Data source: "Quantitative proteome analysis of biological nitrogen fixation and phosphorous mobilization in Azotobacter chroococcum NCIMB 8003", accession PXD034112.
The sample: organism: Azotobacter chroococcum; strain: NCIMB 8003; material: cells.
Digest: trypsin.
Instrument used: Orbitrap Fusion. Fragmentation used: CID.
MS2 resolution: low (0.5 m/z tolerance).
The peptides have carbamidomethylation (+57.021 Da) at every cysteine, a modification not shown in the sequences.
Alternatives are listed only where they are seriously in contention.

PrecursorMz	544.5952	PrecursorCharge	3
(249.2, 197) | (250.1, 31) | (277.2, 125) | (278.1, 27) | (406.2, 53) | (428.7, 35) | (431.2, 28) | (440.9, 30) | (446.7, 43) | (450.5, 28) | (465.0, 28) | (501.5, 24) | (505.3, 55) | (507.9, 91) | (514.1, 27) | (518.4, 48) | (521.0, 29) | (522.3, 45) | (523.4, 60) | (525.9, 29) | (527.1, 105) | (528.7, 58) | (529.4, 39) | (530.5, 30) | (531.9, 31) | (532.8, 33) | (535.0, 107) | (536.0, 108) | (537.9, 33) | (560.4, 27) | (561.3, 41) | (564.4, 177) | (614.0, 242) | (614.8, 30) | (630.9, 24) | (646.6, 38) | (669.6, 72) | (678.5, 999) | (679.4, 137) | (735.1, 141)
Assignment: YLEVLDESHM(ox)HSR, probability 0.99
PTMs: oxidation on M10; Formula: C69H106N20O24S; Monoisotopic mass: 1630.7410 Da; Matched intensity: 62%; Cleavages seen: 5 of 12; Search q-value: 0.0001; Precursor neutral mass: 1630.764 Da; Stretches of unproven order: D6-R13
Peak identities:
249.2: a2
277.2: b2
406.2: b3
505.3: b4
507.9: y8(2+)
535.0: b9-H2O(2+)
564.4: y9(2+)
614.0: y10(2+)
678.5: y11(2+)
735.1: y12(2+)